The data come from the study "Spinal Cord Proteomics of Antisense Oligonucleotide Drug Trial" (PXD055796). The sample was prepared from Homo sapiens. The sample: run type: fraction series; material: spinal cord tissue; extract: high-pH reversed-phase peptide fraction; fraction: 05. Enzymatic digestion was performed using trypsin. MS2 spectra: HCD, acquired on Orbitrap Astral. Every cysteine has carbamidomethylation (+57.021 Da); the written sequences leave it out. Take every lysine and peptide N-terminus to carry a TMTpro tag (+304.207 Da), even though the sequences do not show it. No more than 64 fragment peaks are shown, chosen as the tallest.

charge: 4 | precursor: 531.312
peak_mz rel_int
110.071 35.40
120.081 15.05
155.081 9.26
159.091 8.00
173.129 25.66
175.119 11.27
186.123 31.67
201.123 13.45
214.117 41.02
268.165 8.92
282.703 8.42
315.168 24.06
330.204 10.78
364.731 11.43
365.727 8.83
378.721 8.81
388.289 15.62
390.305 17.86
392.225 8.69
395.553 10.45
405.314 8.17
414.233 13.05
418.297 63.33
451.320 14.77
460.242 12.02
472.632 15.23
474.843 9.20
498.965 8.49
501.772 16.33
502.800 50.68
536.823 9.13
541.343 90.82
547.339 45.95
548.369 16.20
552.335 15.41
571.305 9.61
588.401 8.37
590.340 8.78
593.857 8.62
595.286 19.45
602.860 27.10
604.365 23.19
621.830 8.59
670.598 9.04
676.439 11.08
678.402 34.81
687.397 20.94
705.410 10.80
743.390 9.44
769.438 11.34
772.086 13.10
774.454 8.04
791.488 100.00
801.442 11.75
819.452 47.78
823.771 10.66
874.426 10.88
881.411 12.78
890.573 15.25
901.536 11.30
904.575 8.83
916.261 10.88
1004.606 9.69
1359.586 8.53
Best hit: LEGTNVTVNVLHPGIVR (prob. 0.99)
Modified residues: only the fixed ones
Elemental formula: C88[13C]7H161N25[15N]2O27
Explained intensity: 66%
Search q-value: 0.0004
Species: Homo sapiens
Order taken from the database: N9-V10, P13-V16
Assignments:
175.119 → y1
541.343 → y5
678.402 → y6
791.488 → y7
1004.606 → y9
502.800 → y9++
552.335 → y10++
602.860 → y11++
418.297 → b1
547.339 → b2
604.365 → b3
705.410 → b4
819.452 → b5
774.454 → y7-NH3
593.857 → y11-H2O++
687.397 → b4-H2O
801.442 → b5-H2O
390.305 → a1
155.081 → internal-PG
173.129 → internal-VT-CO
186.123 → internal-NV-CO
201.123 → internal-VT
214.117 → internal-NV
268.165 → internal-PGI
315.168 → internal-TNV
414.233 → internal-NVTV
110.071 → imm. H